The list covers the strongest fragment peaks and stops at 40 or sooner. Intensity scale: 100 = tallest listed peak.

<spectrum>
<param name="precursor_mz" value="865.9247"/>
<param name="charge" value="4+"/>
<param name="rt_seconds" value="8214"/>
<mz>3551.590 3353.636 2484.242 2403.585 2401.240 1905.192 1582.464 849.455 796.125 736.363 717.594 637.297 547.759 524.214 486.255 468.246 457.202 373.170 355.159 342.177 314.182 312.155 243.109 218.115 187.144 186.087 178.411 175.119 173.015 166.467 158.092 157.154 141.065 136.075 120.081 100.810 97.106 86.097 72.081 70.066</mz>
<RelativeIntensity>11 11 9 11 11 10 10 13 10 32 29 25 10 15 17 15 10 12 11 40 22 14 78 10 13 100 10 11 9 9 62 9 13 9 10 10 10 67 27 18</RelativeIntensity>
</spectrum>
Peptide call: NAGVDTIPSGEFTLYDHLLDHSFNFGVIPER
Certainty: low
Observed mass: 3459.670 Da
Matched peaks:
imm P	70.066
imm V	72.081
imm L/I	86.097
imm F	120.081
imm Y	136.075
a2	158.092
y1	175.119
b2	186.087
b3	243.109
a4	314.182
b4	342.177
GVDT internal	373.170
b5	457.202

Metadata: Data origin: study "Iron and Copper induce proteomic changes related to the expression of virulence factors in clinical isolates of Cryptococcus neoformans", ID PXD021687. The sample was taken from Cryptococcus neoformans VNI. Recorded for this sample: strain: clinical isolate 2807 (VNI); material: cytoplasmic protein extract of yeast cells; medium: minimal medium. Protein cleavage by trypsin. Which instrument? Q Exactive HF.